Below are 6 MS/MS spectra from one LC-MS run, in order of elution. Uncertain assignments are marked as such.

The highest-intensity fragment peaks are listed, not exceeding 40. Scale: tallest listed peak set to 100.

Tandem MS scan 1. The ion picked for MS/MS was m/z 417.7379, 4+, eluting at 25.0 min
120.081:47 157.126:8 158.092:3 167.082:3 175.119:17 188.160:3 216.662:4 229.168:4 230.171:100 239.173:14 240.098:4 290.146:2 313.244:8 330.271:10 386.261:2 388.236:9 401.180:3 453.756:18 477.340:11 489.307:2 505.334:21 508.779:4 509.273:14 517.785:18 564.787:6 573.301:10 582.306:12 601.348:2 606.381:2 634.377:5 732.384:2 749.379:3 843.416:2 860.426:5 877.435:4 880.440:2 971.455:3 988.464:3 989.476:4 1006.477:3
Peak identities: {"y1 +R": 175.119, "y2 +D": 290.146, "y4++ +K[+229.1629]Q": 388.236, "y5++ +M": 453.756, "y6++ +Q": 517.785, "y7++ +E": 582.306, "b2 +K[+229.1629]F": 505.334, "b3 +E": 634.377, "y1-NH3": 158.092, "y3-NH3": 401.180, "y6-H2O++": 508.779, "y6-NH3++": 509.273, "y7-H2O++": 573.301, "a1": 330.271, "a2": 477.340, "a3": 606.381, "MK[+229.1629] internal": 489.307, "K[+229.1629]QD internal": 601.348, "imm F": 120.081, "whole tag": 230.171}
Peptide: K[+229.1629]FEQMK[+229.1629]QDR
Posterior probability: 95%
Error: -0.3 ppm
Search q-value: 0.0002
Residues whose order the peaks leave open: K1-F2, K6-Q7

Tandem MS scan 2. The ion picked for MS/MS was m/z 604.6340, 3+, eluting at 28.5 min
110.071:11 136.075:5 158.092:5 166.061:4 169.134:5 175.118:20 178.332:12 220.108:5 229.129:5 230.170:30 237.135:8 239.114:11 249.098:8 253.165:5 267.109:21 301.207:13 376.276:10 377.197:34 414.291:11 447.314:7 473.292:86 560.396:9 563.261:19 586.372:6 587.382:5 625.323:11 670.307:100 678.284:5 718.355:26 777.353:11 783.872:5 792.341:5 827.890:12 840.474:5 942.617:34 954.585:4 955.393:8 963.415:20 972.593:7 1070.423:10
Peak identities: {"y1 +R": 175.118, "y3 +MA": 377.197, "y5 +AD": 563.261, "y6 +D": 678.284, "y8 +YN": 955.393, "y9 +D": 1070.423, "y11++ +IR": 670.307, "b2 +[+229.1629]-KD": 473.292, "b3 +I": 586.372, "b8++": 625.323, "b10++ +AD": 718.355, "b11++ +M": 783.872, "y1-NH3": 158.092, "y2-NH3": 229.129, "b5-NH3": 840.474, "imm Y": 136.075, "whole tag": 230.170}
Peptide: [+229.1629]-KDIRDYNDADMAR
Posterior probability: 60%
Alternative assignments: K[+229.1629]DIRDYNDADMAR (confidence 40%)
The fragments leave the site open.

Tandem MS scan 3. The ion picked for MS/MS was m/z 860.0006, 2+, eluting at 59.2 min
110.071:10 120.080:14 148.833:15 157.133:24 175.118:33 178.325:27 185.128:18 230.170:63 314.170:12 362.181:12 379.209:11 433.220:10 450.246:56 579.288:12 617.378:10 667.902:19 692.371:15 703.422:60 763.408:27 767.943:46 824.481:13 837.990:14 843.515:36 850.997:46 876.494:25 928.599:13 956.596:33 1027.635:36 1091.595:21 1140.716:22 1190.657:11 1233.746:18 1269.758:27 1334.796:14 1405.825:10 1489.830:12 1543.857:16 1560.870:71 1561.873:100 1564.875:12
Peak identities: {"y1 +R": 175.118, "y3 +GF": 379.209, "y4 +A": 450.246, "y5 +E": 579.288, "y6 +I": 692.371, "y7 +A": 763.408, "y8 +L": 876.494, "y9 +K[+229.1629]": 1233.746, "y9++": 617.378, "y10 +T": 1334.796, "y10++": 667.902, "y11 +A": 1405.825, "y11++": 703.422, "y12++ +E": 767.943, "y13++ +L": 824.481, "b2 +AL": 185.128, "b3 +E": 314.170, "b6 +ATK[+229.1629]": 843.515, "b7 +L": 956.596, "b8 +A": 1027.635, "b9 +I": 1140.716, "b10 +E": 1269.758, "y3-NH3": 362.181, "y4-NH3": 433.220, "a2": 157.133, "a7": 928.599, "precursor-H2O++": 850.997, "imm F": 120.080, "whole tag": 230.170}
Peptide: ALEATK[+229.1629]LAIEAGFR
Posterior probability: 99%
Error: -3.7 ppm
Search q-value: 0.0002
Residues whose order the peaks leave open: G12-F13

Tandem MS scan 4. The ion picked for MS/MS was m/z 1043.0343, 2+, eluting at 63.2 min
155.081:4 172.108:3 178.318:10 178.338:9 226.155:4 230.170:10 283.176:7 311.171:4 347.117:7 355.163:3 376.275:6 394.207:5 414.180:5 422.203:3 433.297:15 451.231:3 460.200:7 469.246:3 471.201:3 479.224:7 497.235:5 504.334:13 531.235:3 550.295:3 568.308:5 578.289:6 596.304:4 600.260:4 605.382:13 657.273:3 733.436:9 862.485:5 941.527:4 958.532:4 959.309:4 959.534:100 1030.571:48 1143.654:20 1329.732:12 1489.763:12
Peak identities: {"y1 +K[+229.1629]": 376.275, "y2 +G": 433.297, "y3 +A": 504.334, "y4 +T": 605.382, "y5 +Q": 733.436, "y6 +E": 862.485, "y7 +P": 959.534, "y8 +A": 1030.571, "y9 +L": 1143.654, "y10 +W": 1329.732, "y11 +C[+57.0215]": 1489.763, "b6": 497.235, "b7 +V": 596.304, "y7-H2O": 941.527, "b5-H2O": 422.203, "b6-H2O": 479.224, "b7-H2O": 578.289, "a7": 568.308, "GP internal": 155.081, "GPGV internal": 311.171, "C[+57.0215]W internal": 347.117, "PEQ internal": 355.163, "PGVC[+57.0215] internal": 414.180, "C[+57.0215]WL internal": 460.200, "C[+57.0215]WLA internal": 531.235, "PGVC[+57.0215]W internal": 600.260, "whole tag": 230.170}
Peptide: VGEGPGVC[+57.0215]WLAPEQTAGK[+229.1629]
Posterior probability: 99%
Error: -1.1 ppm
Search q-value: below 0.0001
Residues whose order the peaks leave open: V1-G6

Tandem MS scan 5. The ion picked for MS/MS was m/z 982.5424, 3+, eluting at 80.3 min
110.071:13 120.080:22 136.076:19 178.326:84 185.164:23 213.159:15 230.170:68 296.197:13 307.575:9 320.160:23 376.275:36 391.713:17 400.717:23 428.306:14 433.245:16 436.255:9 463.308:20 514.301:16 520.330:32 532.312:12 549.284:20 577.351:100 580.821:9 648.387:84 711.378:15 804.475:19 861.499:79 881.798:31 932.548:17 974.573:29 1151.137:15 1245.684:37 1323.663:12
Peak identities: {"y1 +K[+229.1629]": 376.275, "y2 +S": 463.308, "y3 +G": 520.330, "y4 +G": 577.351, "y5 +A": 648.387, "y7 +GV": 804.475, "y8 +G": 861.499, "y9 +I": 974.573, "b2 +VL": 213.159, "b5 +TFA": 532.312, "b11": 1245.684, "b3-H2O": 296.197, "b5-H2O": 514.301, "a2": 185.164, "TFA internal": 320.160, "LTFA internal": 433.245, "imm F": 120.080, "whole tag": 230.170}
Peptide: VLTFALSEEVRPQDTVSVIGGVAGGSK[+229.1629]
Posterior probability: 90%
Error: -0.6 ppm
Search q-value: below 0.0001
Residues whose order the peaks leave open: V1-L2, T3-A5, L6-R11, P12-V18, G21-V22

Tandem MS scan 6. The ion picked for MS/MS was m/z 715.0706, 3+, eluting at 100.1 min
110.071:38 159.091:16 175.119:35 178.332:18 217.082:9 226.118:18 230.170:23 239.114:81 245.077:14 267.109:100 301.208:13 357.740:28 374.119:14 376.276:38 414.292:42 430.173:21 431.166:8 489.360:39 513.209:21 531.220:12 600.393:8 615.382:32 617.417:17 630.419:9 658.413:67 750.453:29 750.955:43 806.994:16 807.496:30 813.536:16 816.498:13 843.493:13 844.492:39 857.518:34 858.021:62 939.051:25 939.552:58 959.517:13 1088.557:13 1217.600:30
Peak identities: {"y1 +R": 175.119, "y5": 615.382, "y7 +ID": 843.493, "y8-NH3": 939.552, "imm H": 110.071, "whole tag": 230.170}
Peptide: [+229.1629]-GHYTIGK[+72.0211]EIIDLVLDR
Posterior probability: 30%
Alternative assignments: something unlisted (confidence 70%)

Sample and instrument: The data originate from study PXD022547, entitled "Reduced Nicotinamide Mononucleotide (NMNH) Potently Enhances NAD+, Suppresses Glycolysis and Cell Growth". In terms of species, the sample is from Homo sapiens. Conditions of this sample: material: cultured cells. Protease used: trypsin. Acquisition details: instrument Orbitrap Fusion Lumos, fragmentation HCD.